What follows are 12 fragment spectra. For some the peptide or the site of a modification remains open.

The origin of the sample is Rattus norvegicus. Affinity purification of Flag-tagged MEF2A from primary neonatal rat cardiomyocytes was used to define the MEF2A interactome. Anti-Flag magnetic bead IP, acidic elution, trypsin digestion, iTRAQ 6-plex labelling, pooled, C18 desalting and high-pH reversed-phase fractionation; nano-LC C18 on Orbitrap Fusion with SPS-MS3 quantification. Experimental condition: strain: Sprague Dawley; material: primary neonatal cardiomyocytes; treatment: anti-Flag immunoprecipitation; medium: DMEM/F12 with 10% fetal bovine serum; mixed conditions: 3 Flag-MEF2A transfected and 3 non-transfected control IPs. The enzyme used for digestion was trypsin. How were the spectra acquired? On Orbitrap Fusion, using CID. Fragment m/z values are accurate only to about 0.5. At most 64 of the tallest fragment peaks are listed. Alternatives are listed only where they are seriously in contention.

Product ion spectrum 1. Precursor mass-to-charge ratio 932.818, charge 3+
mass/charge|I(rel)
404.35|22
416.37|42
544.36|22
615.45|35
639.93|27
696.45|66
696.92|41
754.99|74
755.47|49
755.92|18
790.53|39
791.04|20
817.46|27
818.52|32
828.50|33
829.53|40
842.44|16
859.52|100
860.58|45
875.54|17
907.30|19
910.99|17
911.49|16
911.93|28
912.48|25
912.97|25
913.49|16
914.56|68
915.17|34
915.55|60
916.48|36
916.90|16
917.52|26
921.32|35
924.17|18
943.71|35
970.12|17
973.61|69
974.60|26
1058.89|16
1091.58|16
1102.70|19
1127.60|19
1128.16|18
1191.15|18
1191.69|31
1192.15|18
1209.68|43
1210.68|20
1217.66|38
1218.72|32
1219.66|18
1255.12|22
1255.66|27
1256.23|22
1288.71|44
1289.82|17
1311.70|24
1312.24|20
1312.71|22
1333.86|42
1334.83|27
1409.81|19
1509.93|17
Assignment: [iTRAQ8plex]-VSN[Deamidated]GAGTMSVSLVADENPFAQGALR - 0.90
Mods: an iTRAQ 8-plex tag on the N-terminus and deamidation on N3; Calculated mass: 2795.4067 Da; Bond coverage: 13 of 24; Protein match: Gelsolin (GSN, Q3SX14); Neutral mass: 2795.432 Da; Residues the ladder does not order: S2-V10, S11-L12, P18-F19, G22-A23
Marked peaks: 859.52 [y8] | 754.99 [b13²⁺] | 973.61 [y9] | 696.45 [b12-H2O²⁺] | 860.58 [y8 iso1] | 1288.71 [y12] | 1209.68 [b10] | 416.37 [y4] | 790.53 [b14²⁺] | 1217.66 [y11] | 615.45 [y6] | 1218.72 [y11 iso1] | 974.60 [y9 iso1] | 912.48 [b16²⁺] | 1311.70 [b24²⁺] | 1255.12 [b23²⁺] | 544.36 [y5] | 404.35 [b1] | 1210.68 [b10 iso1] | 1409.81 [b12] | 1102.70 [y10] | 1191.15 [b21²⁺] | 875.54 [b7-NH3] | 1289.82 [y12 iso1] | 1091.58 [b19²⁺] | 842.44 [y8-NH3]

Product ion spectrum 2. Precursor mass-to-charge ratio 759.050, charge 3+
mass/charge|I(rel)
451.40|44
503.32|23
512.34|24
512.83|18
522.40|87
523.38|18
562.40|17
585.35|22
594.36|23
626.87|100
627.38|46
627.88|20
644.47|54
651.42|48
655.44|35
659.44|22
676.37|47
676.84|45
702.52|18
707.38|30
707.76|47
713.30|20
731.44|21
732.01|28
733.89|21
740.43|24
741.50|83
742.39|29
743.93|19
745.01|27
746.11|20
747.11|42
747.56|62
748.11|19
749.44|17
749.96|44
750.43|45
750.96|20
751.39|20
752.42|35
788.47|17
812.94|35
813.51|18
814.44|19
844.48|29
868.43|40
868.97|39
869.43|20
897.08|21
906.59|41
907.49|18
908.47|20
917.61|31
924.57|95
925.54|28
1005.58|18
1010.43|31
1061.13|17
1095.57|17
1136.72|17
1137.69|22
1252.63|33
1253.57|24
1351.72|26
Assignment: [iTRAQ8plex]-MSGDWELEVN[Deamidated]GTEAK[iTRAQ8plex] - 0.90
Mods: an iTRAQ 8-plex tag on the N-terminus, deamidation on N10 and an iTRAQ 8-plex tag on K15; Calculated mass: 2274.1299 Da; Bond coverage: 8 of 14; Protein match: Complement component 1 Q subcomponent-binding protein, mitochondrial (C1qbp, O35796); Neutral mass: 2274.128 Da; Residues the ladder does not order: M1-E6, L7-E8
Marked peaks: 626.87 [b8²⁺] | 924.57 [y6] | 522.40 [y2] | 651.42 [y3] | 676.37 [b9²⁺] | 451.40 [y1] | 752.42 [y4] | 812.94 [b12²⁺] | 1252.63 [b8] | 1010.43 [b6] | 925.54 [y6 iso1] | 1351.72 [b9] | 1253.57 [b8 iso1] | 512.34 [y7²⁺] | 503.32 [y7-H2O²⁺] | 733.89 [b10²⁺] | 1005.58 [y7-H2O] | 562.40 [b7²⁺ or b3-H2O]

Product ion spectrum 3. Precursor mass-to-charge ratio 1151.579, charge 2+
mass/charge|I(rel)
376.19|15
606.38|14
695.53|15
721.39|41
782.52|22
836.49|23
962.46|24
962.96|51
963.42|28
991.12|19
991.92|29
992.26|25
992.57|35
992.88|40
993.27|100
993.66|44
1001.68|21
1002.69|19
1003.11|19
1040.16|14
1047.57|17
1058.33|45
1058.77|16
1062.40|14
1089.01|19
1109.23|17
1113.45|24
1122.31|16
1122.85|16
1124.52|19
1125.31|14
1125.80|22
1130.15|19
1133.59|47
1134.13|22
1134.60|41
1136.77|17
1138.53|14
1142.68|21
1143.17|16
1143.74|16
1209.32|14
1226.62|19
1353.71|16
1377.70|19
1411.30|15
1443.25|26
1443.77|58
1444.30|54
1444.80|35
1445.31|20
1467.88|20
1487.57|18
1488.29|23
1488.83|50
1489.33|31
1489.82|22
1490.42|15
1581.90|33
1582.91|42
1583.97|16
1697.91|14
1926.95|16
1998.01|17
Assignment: [iTRAQ8plex]-ATEN[Deamidated]DIYNFFSPLNPVR - 0.40; something else - 0.60
Neutral mass: 2301.143 Da
Marked peaks: 721.39 [b4] | 1581.90 [y13] | 836.49 [b5] | 782.52 [y7] | 1142.68 [precursor-H2O²⁺] | 1226.62 [b8] | 1926.95 [y16] | 1353.71 [y11] | 695.53 [y6] | 376.19 [b1] | 606.38 [b3]

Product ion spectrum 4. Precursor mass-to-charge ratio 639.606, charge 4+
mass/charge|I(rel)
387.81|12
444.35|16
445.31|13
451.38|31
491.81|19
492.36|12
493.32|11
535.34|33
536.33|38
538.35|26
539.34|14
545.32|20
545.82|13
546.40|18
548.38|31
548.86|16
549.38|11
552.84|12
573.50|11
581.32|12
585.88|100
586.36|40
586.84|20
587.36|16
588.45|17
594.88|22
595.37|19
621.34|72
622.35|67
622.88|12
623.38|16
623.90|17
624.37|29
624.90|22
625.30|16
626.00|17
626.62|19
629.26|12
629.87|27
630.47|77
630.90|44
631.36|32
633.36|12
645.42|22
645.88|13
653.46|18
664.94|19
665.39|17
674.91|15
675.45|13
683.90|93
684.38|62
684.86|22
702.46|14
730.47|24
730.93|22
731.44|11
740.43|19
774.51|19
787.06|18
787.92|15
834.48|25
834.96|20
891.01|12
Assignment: [iTRAQ8plex]-LQVELDSVTGLLNQSDSK[iTRAQ8plex] picked at isotope +1 - 0.60; [iTRAQ8plex]-LQVELDSVTGLLN[Deamidated]QSDSK[iTRAQ8plex] - 0.15; [iTRAQ8plex]-LQVELDSVTGLLNQ[Deamidated]SDSK[iTRAQ8plex] - 0.10; something else - 0.15
Protein match: Myosin-9 (Myh9, Q62812); Neutral mass: 2554.395 Da (M+1 peak)
Marked peaks (first sequence): 683.90 [y10²⁺] | 451.38 [y1] | 548.38 [y7²⁺] | 538.35 [y2] | 834.48 [y13²⁺] | 730.47 [b11²⁺] | 645.42 [b3 or b9²⁺] | 774.51 [b4] | 740.43 [y4] | 787.06 [b12²⁺] | 653.46 [y3] | 633.36 [y9²⁺] | 891.01 [y14²⁺]

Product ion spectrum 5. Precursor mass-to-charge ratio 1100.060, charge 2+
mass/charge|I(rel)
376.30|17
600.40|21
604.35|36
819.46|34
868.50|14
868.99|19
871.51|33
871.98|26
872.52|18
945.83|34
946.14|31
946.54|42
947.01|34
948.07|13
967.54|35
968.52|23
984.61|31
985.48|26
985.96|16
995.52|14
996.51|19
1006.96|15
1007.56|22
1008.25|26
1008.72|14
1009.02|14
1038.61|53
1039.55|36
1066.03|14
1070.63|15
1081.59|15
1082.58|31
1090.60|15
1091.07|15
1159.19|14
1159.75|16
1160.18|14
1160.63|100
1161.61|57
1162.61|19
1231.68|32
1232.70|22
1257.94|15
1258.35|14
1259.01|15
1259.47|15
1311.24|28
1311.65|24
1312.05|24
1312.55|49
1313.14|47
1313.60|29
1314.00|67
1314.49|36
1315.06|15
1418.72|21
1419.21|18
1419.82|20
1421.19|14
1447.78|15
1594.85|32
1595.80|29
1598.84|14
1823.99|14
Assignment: [iTRAQ8plex]-ALDFSEAPSFTQPLTNR picked at isotope +1 - 0.65; something else - 0.35
Neutral mass: 2198.105 Da (M+1 peak)
Marked peaks: 1160.63 [y10] | 1161.61 [y10 iso1] | 1038.61 [b7] | 1039.55 [b7 iso1] | 604.35 [b3] | 967.54 [b6] | 1594.85 [y14] | 1231.68 [y11] | 1595.80 [y14 iso1] | 968.52 [b6 iso1] | 1232.70 [y11 iso1] | 600.40 [y5] | 376.30 [b1] | 1447.78 [y13] | 1090.60 [precursor-H2O²⁺] | 1598.84 [b12]

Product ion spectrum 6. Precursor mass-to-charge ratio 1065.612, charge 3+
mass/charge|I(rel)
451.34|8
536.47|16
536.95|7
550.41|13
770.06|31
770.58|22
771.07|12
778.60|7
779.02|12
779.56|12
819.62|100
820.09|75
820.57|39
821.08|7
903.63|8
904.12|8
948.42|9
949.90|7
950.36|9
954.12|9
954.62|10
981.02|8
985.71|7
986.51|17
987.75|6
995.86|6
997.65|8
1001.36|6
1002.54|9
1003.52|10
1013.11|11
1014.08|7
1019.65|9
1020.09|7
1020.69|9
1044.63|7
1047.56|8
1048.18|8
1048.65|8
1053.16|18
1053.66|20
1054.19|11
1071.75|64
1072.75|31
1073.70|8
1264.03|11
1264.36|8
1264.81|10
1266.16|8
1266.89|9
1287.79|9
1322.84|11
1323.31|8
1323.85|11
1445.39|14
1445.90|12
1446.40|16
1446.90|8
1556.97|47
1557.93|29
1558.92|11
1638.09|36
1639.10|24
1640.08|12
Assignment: [iTRAQ8plex]-GVAGALRPLLQSAVPATSEPPVLDVK[iTRAQ8plex] picked at isotope +1 - 0.70; [iTRAQ8plex]-GVAGALRPLLQ[Deamidated]SAVPATSEPPVLDVK[iTRAQ8plex] - 0.15; something else - 0.15
Neutral mass: 3193.814 Da (M+1 peak)
Marked peaks (first sequence): 819.62 [b14²⁺] | 1071.75 [y7] | 1556.97 [y12] | 1638.09 [b14] | 770.06 [b13²⁺] | 1072.75 [y7 iso1] | 1557.93 [y12 iso1] | 1639.10 [b14 iso1] | 1053.16 [b19-H2O²⁺] | 536.47 [y7²⁺] | 550.41 [y2] | 779.02 [y12²⁺] | 1322.84 [b24²⁺ or y23-H2O²⁺] | 954.12 [b17²⁺] | 1287.79 [y9] | 451.34 [y1] | 903.63 [b16²⁺] | 997.65 [b18²⁺] | 778.60 [y4]

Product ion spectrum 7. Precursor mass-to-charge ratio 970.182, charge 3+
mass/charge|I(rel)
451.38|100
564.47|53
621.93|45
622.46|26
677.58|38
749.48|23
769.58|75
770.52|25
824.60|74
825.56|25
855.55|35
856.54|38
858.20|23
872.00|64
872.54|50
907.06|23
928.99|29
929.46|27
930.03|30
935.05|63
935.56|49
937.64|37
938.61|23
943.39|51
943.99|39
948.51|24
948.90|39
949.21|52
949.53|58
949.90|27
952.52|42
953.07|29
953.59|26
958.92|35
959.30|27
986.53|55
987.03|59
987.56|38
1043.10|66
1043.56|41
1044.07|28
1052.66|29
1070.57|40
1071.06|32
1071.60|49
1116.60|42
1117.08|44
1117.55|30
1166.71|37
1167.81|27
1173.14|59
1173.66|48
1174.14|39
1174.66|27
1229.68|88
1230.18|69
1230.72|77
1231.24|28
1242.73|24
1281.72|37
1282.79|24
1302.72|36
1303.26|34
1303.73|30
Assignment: [iTRAQ8plex]-IITHPNFN[Deamidated]GNTLDNDIM[Oxidation]LIK[iTRAQ8plex] - 0.85; [iTRAQ8plex]-IITHPN[Deamidated]FNGNTLDNDIM[Oxidation]LIK[iTRAQ8plex] - 0.10
Mods: an iTRAQ 8-plex tag on the N-terminus, deamidation on N8, oxidation on M17 and an iTRAQ 8-plex tag on K20; Calculated mass: 2907.5626 Da; Bond coverage: 10 of 19; Protein match: Trypsin (P00761); Neutral mass: 2907.524 Da; Residues the ladder does not order: I1-H4, P5-N8, G9-L12
Marked peaks (first sequence): 451.38 [y1] | 1229.68 [b19²⁺] | 769.58 [b4] | 824.60 [y4] | 1043.10 [b16²⁺] | 872.00 [b13²⁺] | 1173.14 [b18²⁺] | 986.53 [b15²⁺] | 564.47 [y2] | 621.93 [b8²⁺] | 1116.60 [b17²⁺] | 1070.57 [y16²⁺] | 677.58 [y3] | 937.64 [y5] | 1166.71 [y7] | 1281.72 [y8] | 1052.66 [y6] | 928.99 [b14²⁺] | 1167.81 [y7 iso1] | 770.52 [b4 iso1] | 825.56 [y4 iso1] | 1242.73 [b8] | 1282.79 [y8 iso1] | 938.61 [y5 iso1]

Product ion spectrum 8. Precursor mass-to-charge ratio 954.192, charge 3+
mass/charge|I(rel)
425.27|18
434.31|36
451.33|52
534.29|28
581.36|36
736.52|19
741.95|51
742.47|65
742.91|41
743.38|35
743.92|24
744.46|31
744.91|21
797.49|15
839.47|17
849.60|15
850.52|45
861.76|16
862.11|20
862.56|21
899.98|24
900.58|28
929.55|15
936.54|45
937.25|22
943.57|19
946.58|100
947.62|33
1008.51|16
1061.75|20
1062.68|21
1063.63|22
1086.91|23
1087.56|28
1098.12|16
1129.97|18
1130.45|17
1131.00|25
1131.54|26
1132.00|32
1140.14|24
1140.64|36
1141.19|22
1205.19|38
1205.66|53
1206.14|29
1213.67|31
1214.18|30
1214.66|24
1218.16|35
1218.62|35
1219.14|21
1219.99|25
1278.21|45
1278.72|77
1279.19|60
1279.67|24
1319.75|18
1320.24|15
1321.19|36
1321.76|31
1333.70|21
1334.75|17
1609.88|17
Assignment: [iTRAQ8plex]-EFPGFLEN[Deamidated]QK[iTRAQ8plex]DPLAVDK[iTRAQ8plex] - 0.40; [iTRAQ8plex]-EFPGFLENQ[Deamidated]K[iTRAQ8plex]DPLAVDK[iTRAQ8plex] - 0.25; [iTRAQ8plex]-EFPGFLENQK[iTRAQ8plex]DPLAVDK[iTRAQ8plex] picked at isotope +1 - 0.25
Protein match: Protein S100-A10 (S100a10, P05943); Neutral mass: 2859.554 Da
Marked peaks (first sequence): 946.58 [y6] | 1205.66 [b16²⁺] | 451.33 [y1] | 581.36 [b2] | 434.31 [b1] | 1140.64 [y15²⁺] | 947.62 [y6 iso1] | 1214.18 [y16²⁺] | 900.58 [b10²⁺] | 1061.75 [y7] | 736.52 [y4] | 425.27 [y5²⁺] | 849.60 [y5] | 929.55 [y6-NH3]

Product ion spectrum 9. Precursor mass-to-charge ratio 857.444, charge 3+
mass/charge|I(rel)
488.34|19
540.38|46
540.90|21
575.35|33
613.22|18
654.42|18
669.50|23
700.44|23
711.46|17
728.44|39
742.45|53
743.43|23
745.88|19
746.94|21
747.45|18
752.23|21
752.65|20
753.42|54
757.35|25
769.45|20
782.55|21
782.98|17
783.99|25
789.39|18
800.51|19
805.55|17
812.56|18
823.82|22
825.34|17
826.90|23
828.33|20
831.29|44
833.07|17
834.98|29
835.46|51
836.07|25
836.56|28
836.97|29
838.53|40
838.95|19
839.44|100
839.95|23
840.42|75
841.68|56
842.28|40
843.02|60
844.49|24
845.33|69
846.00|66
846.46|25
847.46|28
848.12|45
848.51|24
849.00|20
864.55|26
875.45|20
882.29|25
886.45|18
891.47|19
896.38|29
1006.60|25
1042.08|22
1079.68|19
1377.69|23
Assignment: [iTRAQ8plex]-VAGHPDVVIN[Deamidated]NAAGNFISPSER picked at isotope +1 - 0.50; [iTRAQ8plex]-VAGHPDVVINN[Deamidated]AAGNFISPSER picked at isotope +1 - 0.10; something else - 0.40
Neutral mass: 2569.310 Da (M+1 peak)
Marked peaks (first sequence): 845.33 [y16²⁺] | 835.46 [y7] | 540.38 [b8²⁺] | 575.35 [y5] | 1006.60 [y9] | 669.50 [b4] | 1377.69 [y13] | 782.55 [b13²⁺] | 746.94 [b12²⁺] | 1079.68 [b8] | 745.88 [y14²⁺] | 488.34 [y4] | 654.42 [b10²⁺] | 711.46 [b11²⁺]

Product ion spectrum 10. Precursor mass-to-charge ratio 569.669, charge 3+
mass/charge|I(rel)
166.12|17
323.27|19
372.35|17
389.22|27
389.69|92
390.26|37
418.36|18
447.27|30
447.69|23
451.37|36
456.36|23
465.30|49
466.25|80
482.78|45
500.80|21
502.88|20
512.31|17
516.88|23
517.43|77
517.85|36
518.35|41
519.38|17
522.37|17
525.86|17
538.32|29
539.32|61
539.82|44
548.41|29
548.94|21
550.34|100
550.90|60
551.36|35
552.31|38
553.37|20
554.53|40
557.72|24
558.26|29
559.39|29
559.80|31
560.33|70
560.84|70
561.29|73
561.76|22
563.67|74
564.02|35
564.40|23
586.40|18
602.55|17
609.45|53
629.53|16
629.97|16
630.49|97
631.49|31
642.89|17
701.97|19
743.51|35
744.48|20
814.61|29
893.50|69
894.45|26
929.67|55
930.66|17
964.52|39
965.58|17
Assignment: [iTRAQ8plex]-ILGNLDFLITGLN - 0.50; [iTRAQ8plex]-IVINPHYDK[iTRAQ8plex] - 0.05; something else - 0.45
Neutral mass: 1705.985 Da
Marked peaks (first sequence): 630.49 [y6] | 466.25 [b6²⁺] | 517.43 [y5] | 563.67 [precursor-H2O³⁺] | 560.33 [a3] | 539.32 [b7²⁺] | 390.26 [a1] | 631.49 [y6 iso1] | 418.36 [b1]

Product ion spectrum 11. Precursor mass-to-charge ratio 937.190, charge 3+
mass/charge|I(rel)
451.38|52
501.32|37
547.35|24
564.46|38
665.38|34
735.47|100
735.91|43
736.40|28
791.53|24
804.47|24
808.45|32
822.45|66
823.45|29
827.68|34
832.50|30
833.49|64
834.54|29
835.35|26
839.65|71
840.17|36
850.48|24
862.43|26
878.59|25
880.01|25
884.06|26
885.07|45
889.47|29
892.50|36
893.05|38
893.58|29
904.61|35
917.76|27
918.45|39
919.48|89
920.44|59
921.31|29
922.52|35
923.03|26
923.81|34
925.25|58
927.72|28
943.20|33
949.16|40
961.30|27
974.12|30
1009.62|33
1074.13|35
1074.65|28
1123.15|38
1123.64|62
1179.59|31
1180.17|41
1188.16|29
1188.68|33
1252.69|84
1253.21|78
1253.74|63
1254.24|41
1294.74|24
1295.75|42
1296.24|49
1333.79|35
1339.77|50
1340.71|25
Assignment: [iTRAQ8plex]-ELVFK[iTRAQ8plex]EDGQEYAQVIK[iTRAQ8plex] picked at isotope +1 - 0.60; [iTRAQ8plex]-ELVFK[iTRAQ8plex]EDGQ[Deamidated]EYAQVIK[iTRAQ8plex] - 0.20; something else - 0.20
Neutral mass: 2808.548 Da (M+1 peak)
Marked peaks (first sequence): 735.47 [b7²⁺] | 451.38 [y1] | 1339.77 [y9] | 564.46 [y2] | 1123.15 [b14²⁺] | 892.50 [b10²⁺] | 1009.62 [b12²⁺] | 1179.59 [b15²⁺] | 974.12 [b11²⁺] | 1188.16 [y15²⁺] | 862.43 [y5] | 1340.71 [y9 iso1] | 791.53 [y4] | 547.35 [b2]

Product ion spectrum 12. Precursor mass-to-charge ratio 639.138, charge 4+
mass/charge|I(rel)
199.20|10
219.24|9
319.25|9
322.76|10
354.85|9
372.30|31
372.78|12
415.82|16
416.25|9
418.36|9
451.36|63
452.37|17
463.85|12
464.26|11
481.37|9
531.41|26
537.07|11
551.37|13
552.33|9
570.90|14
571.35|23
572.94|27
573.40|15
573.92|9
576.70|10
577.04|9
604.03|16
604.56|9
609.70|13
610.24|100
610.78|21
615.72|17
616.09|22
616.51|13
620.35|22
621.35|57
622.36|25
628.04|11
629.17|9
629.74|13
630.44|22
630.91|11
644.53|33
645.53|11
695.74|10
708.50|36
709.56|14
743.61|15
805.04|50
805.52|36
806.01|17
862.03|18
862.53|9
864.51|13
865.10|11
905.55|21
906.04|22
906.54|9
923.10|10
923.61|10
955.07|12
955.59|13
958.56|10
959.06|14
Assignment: [iTRAQ8plex]-LLIVSNPVDILTYVAWK[iTRAQ8plex] picked at isotope +1 - 0.70; [iTRAQ8plex]-LLIVSN[Deamidated]PVDILTYVAWK[iTRAQ8plex] - 0.15; something else - 0.15
Neutral mass: 2552.523 Da (M+1 peak)
Marked peaks (first sequence): 451.36 [y1] | 805.04 [y11²⁺] | 708.50 [y3] | 644.53 [b3] | 372.30 [b4²⁺] | 531.41 [b2] | 905.55 [y13²⁺] | 862.03 [y12²⁺] | 452.37 [y1 iso1] | 743.61 [b4] | 709.56 [y3 iso1] | 570.90 [b8²⁺] | 955.07 [y14²⁺] | 645.53 [b3 iso1] | 958.56 [b15²⁺] | 923.10 [b14²⁺] | 418.36 [b1]